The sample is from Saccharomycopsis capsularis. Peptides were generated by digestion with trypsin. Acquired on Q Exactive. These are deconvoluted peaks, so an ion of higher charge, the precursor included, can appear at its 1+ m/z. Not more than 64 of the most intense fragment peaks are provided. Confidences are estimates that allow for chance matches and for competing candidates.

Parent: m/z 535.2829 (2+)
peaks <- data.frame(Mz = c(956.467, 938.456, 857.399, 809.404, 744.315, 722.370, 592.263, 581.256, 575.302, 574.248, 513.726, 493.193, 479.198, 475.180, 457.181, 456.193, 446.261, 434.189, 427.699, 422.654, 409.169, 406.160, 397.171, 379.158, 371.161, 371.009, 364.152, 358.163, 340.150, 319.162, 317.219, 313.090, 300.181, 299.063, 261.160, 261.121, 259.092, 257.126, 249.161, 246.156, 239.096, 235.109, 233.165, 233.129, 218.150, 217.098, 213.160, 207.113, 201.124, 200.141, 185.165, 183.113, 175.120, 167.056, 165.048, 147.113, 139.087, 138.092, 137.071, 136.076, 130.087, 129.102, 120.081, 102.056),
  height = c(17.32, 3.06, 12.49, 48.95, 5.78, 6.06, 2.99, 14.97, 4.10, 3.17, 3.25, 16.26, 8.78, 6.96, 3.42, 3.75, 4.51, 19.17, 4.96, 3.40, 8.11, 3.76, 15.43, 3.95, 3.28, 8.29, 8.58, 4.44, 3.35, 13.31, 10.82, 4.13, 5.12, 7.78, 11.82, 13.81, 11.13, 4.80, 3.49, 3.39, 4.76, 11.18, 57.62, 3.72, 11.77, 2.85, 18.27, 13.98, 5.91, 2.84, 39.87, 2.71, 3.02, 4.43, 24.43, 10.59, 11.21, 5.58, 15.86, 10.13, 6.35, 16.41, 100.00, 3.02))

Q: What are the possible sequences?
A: IFSFEEVAK (prob. 0.99)

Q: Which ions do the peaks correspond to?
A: y1 = 147.113 | y2 = 218.150 | y3 = 317.219 | y4 = 446.261 | y5 = 575.302 | y6 = 722.370 | y7 = 809.404 | y8 = 956.467 | b2 = 261.160 | y1-18 = 129.102 | y1-17 = 130.087 | y2-18 = 200.141 | y2-17 = 201.124 | y8-18 = 938.456 | a2 = 233.165 | FS-28 internal = 207.113 | FS-18 internal = 217.098 | FS internal = 235.109 | EE internal = 259.092 | EEV-18 internal = 340.150 | EEV internal = 358.163 | SFE internal = 364.152 | FEE internal = 406.160 | SFEE internal = 493.193 | imm(E) = 102.056 | imm(F) = 120.081

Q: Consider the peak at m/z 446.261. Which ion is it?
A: m/z 446.261 is y4: the last 4 residues (EVAK), charge 1+.

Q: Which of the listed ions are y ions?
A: y1, y2, y3, y4, y5, y6, y7 and y8.

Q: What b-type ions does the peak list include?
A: b2.

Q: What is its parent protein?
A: Cyb5 protein (DASC09_026650, A0AAV5QLD2, Saccharomycopsis crataegensis), residues 6 to 14.